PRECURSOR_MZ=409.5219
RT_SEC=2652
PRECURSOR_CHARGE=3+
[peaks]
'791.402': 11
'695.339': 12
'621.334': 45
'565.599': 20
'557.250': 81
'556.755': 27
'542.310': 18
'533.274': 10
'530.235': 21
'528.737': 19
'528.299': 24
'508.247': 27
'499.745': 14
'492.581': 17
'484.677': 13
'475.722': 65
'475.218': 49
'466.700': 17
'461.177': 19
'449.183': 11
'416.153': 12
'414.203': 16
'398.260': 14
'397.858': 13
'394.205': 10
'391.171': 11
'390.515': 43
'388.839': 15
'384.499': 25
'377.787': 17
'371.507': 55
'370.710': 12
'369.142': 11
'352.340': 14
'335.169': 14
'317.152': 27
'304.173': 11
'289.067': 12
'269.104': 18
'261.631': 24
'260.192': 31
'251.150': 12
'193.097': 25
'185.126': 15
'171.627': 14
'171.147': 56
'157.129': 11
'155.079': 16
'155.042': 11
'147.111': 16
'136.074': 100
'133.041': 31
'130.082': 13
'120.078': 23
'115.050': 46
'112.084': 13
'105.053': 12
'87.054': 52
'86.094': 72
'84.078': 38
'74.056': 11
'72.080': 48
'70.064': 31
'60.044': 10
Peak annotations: immonium L/I 86.094, a2 87.054, b2 115.050, immonium F 120.078, immonium C(cam) 133.041, immonium Y 136.074, y1 147.111, y2 260.192, y7-NH3^2 466.700, y7^2 475.218, y4 528.299, y8^2 556.755
Best candidate: GGYC(cam)NFMHLK, 95%
Molecular formula: C54H79N15O14S2 | Calculated monoisotopic mass: 1225.5372 Da | Precursor error: +5.4 ppm | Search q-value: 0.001 | Protein match: Splicing factor U2af small subunit B (L484_003564, W9R317) | Protein positions: 166-175 | Neutral mass: 1225.544 Da

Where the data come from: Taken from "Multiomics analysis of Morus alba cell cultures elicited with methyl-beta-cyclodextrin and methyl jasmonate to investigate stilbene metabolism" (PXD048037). The origin of the sample is Morus alba. Sample conditions: material: suspension culture cells; extract: total protein, phenol extraction, tryptic digest. Digest: trypsin. For these measurements the instrument was 6550 iFunnel Q-TOF LC/MS and fragmentation was done by CID.